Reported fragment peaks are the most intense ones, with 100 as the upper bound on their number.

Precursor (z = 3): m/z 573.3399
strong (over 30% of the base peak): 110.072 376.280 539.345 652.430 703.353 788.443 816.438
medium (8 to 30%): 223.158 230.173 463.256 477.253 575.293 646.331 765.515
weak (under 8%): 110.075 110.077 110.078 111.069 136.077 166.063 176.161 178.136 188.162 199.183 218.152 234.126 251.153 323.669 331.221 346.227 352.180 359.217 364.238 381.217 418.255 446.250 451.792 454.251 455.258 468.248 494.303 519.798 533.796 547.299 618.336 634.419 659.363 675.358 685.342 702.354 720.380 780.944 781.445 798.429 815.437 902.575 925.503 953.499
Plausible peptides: {"[+229.1629]-ESEAGLHILYK[+229.1629]": "99%"}
Mods: a TMT 6/10/11-plex tag on the N-terminus and a TMT 6/10/11-plex tag on K11 | Elemental formula: C73[13C]8H130N16[15N]2O22 | Precursor mass error: +9.5 ppm | Bonds covered: 10 of 10 | Protein: 60 kDa chaperonin (Dhaf_0719, B8FVZ7) | Position in protein: 433-443 | Measured neutral mass: 1716.998 Da
What each peak is:
m/z 110.072: immonium H
m/z 136.077: immonium Y
m/z 223.158: internal LH-CO
m/z 230.173: tag ion
m/z 251.153: internal LH
m/z 331.221: a1
m/z 359.217: b1
m/z 364.238: internal LHI
m/z 376.280: y1
m/z 418.255: a2
m/z 446.250: b2
m/z 451.792: y5^2
m/z 468.248: b7-H2O^2
m/z 477.253: b7^2
m/z 533.796: b8^2
m/z 539.345: y2
m/z 547.299: a3
m/z 575.293: b3
m/z 618.336: a4
m/z 634.419: y3-H2O
m/z 646.331: b4
m/z 652.430: y3
m/z 675.358: a5
m/z 685.342: b5-H2O
m/z 703.353: b5
m/z 765.515: y4
m/z 788.443: a6
m/z 798.429: b6-H2O
m/z 816.438: b6
m/z 902.575: y5
m/z 925.503: a7
m/z 953.499: b7

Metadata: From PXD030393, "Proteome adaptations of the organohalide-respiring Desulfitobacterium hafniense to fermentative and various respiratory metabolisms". The biological source of the sample is Desulfitobacterium hafniense DCB-2. Sample details: strain: DCB-2; material: cells; extract: OFF-Gel peptide fraction; fraction: 05. Peptides were generated by digestion with trypsin. Fragmentation: HCD; instrument: Orbitrap Fusion Lumos.